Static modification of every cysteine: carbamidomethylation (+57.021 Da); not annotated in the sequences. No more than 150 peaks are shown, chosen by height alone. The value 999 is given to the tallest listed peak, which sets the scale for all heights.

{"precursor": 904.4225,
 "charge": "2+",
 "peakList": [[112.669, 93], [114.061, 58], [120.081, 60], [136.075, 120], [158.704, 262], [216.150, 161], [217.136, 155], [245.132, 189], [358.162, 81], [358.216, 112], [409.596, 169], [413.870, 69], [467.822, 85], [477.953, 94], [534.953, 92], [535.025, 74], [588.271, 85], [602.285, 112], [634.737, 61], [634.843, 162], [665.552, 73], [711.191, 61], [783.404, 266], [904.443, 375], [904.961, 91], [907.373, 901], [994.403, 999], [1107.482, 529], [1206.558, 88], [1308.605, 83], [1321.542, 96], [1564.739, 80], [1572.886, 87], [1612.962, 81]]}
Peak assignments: 907.373 y7, 994.403 y8, 1107.482 y9, 1206.558 y10, 245.132 b2, 358.216 b3, 602.285 b5, 217.136 a2, 358.162 internal IED
Match: MIIEDVLSPDTCVCR - 90%
Chemical formula: C74H126N20O26S3 | Bond coverage: 6 of 14 | Protein: G-patch domain and KOW motifs-containing protein (GPKOW, Q92917) | Residues whose order the peaks leave open: M1-I2, E4-D5, P9-R15

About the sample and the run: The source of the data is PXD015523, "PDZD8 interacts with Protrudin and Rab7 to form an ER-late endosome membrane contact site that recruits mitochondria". The specimen is from Homo sapiens. Sample details: strain: HCT116; material: cells; treatment: DSP crosslinking; extract: immunoprecipitation, on-bead tryptic digest. Cleavage enzyme: trypsin. For these measurements the instrument was Q Exactive Plus. Fragment m/z values are singly charged equivalents where a charge could be assigned, and as recorded otherwise.